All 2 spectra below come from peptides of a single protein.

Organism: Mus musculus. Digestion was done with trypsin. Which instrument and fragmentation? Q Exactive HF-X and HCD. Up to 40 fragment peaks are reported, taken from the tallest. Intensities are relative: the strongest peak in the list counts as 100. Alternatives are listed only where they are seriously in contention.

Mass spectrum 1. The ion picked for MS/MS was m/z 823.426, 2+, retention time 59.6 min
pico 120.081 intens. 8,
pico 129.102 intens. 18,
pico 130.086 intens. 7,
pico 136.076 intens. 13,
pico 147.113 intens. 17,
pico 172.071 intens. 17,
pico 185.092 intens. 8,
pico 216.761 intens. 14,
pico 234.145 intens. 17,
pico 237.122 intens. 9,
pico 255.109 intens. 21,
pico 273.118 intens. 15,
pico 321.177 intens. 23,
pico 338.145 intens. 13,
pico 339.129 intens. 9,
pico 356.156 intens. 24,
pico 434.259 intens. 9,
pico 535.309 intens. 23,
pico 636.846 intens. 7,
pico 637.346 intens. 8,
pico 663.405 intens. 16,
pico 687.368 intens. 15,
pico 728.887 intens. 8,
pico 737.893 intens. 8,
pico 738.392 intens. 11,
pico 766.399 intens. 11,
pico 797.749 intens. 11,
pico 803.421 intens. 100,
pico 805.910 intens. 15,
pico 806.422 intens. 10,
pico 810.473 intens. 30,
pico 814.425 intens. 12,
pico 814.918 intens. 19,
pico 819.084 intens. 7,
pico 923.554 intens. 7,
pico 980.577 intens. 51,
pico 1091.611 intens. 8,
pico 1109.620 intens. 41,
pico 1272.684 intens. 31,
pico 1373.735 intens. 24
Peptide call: NGTTYEGIFKTLSSK
Reliability: 0.99
Ion assignments: 147.113 = y1+; 234.145 = y2+; 321.177 = y3+; 434.259 = y4+; 535.309 = y5+; 663.405 = y6+; 810.473 = y7+; 923.554 = y8+; 980.577 = y9+; 1109.620 = y10+; 1272.684 = y11+; 636.846 = y11++; 1373.735 = y12+; 687.368 = y12++; 737.893 = y13++; 766.399 = y14++; 172.071 = b2+; 273.118 = b3+; 129.102 = y1-H2O+; 130.086 = y1-NH3+; 1091.611 = y10-H2O+; 728.887 = y13-H2O++; 255.109 = b3-H2O+; 356.156 = b4-H2O+; 814.425 = precursor-H2O++; 814.918 = precursor-NH3++; 120.081 = imm. F; 136.076 = imm. Y; 637.346 = y11++ isotope; 738.392 = y13++ isotope

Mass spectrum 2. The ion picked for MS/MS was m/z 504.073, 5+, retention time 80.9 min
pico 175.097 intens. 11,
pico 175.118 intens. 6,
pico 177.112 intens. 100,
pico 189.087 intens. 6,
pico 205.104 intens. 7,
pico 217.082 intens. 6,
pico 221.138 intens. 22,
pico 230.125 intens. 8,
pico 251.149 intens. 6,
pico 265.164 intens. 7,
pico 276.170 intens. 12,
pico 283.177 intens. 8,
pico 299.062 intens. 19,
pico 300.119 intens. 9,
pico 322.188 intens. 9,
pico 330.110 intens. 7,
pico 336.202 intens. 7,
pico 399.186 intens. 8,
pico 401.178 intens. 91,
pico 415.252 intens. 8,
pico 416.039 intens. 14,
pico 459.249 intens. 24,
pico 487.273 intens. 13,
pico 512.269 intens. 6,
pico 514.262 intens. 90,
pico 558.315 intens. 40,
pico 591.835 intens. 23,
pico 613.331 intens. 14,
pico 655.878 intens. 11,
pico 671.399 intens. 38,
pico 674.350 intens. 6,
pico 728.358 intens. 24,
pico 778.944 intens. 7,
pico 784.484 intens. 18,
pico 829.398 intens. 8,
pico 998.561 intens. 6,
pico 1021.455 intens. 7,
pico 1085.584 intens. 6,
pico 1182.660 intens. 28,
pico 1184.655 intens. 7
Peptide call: REDIVDTMVFKPSDVLLVHFR
Reliability: 0.99
Ion assignments: 175.118 = y1+; 322.188 = y2+; 459.249 = y3+; 230.125 = y3++; 558.315 = y4+; 671.399 = y5+; 336.202 = y5++; 784.484 = y6+; 1182.660 = y10+; 591.835 = y10++; 655.878 = y11++; 778.944 = y13++; 401.178 = b3+; 514.262 = b4+; 613.331 = b5+; 728.358 = b6+; 829.398 = b7+; 189.087 = int DT-CO; 217.082 = int DT; 276.170 = int FK; 300.119 = int PSD; 399.186 = int PSDV; 512.269 = int PSDVL

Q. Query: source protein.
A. Ataxin-2-like protein (Atxn2l, Q7TQH0).

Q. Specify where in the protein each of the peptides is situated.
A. NGTTYEGIFKTLSSK (139-153), REDIVDTMVFKPSDVLLVHFR (174-194).

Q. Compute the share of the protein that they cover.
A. Sequence coverage: 36/1049 residues, 3%.